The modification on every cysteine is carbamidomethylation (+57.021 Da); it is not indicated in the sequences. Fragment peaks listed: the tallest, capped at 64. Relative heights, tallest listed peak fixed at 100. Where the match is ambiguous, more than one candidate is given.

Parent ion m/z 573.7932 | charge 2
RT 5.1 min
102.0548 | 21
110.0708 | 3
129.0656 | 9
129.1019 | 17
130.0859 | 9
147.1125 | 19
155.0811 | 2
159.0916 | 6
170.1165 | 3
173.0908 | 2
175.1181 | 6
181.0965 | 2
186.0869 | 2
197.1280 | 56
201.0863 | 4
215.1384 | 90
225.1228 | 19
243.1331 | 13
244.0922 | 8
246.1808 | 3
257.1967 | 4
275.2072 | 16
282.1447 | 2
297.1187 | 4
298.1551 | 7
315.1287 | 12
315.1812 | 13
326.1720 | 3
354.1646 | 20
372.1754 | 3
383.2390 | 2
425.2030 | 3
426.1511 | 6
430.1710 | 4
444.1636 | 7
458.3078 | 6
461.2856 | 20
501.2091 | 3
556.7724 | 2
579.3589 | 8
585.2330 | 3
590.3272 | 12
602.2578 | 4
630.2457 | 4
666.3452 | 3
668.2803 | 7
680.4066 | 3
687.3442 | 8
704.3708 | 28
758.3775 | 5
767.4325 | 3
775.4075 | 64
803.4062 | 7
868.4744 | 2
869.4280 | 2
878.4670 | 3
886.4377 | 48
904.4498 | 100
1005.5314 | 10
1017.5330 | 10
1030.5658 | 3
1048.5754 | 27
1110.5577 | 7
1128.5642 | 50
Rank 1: EIEANEWKK - 0.99
Mass error: +0.1 ppm
Bonds covered: 8 of 8
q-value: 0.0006
Observed mass: 1145.572 Da
Residues the ladder does not order: none
Explained peaks:
y1 147.11
y2 275.21
y3 461.29
y4 590.33
y5 704.37
y6 775.41
y7 904.45
y8 1017.53
b2 243.13
b3 372.18
y1-H2O 129.10
y1-NH3 130.09
y2-H2O 257.20
y5-NH3 687.34
y6-NH3 758.38
y7-H2O 886.44
b2-H2O 225.12
b3-H2O 354.16
b4-H2O 425.20
b6-H2O 668.28
a1 102.05
a2 215.14
int. EA-CO 173.09
int. AN 186.09
int. EA 201.09
int. NE 244.09
int. EAN-H2O 297.12
int. EAN 315.13
int. WK 315.18
int. NEW 430.17
int. ANEW 501.21
imm(W) 159.09

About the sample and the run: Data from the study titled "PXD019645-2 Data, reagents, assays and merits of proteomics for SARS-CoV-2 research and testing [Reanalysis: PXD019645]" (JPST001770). Peptides were generated by digestion with trypsin. Mass spectrometer: Orbitrap Fusion Lumos.